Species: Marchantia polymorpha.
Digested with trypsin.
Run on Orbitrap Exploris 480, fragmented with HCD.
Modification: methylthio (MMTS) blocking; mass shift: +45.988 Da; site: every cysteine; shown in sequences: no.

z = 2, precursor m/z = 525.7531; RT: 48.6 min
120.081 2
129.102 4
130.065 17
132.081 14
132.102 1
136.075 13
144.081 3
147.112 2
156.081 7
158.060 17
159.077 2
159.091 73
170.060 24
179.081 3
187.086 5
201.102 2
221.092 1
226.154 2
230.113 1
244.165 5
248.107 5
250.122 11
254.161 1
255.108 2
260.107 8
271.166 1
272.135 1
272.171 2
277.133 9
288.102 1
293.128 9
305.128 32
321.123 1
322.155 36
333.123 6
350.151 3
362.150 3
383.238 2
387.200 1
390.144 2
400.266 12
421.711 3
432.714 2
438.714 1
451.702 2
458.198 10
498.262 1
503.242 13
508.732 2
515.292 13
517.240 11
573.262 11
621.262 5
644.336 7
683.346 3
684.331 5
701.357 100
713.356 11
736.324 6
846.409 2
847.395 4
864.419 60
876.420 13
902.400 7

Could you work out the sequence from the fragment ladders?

The uncharged mass of the precursor at m/z 525.7531 (2+) is 1049.492 Da.

y ladder (C-terminus first), start = water + proton (19.018):
y1 147.112: +128.094 = K
y2 244.165: +97.053 = P
y3 400.266: +156.101 = R
y4 515.292: +115.026 = D
y5 644.336: +129.044 = E
y6 701.357: +57.021 = G
y7 864.419: +163.062 = Y
From the last y ion to the whole peptide (MH+): 186.08 = W

It matches WYGEDRPK, which is 1049.493 Da by calculation.

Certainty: 0.99
Fragment matches:
y1-H2O 129.102
imm(Y) 136.075
y1 147.112
imm(W) 159.091
internal YG 221.092
y2-H2O 226.154
y2 244.165
internal RP 254.161
internal DR 272.135
a2 322.155
b2 350.151
y3-NH3 383.238
y3 400.266
y7^2+ 432.714
internal GEDR 458.198
y4-NH3 498.262
y4 515.292
parent-NH3^2+ 517.240
y5 644.336
y6-H2O 683.346
y6-NH3 684.331
y6 701.357
y7-H2O 846.409
y7-NH3 847.395
y7 864.419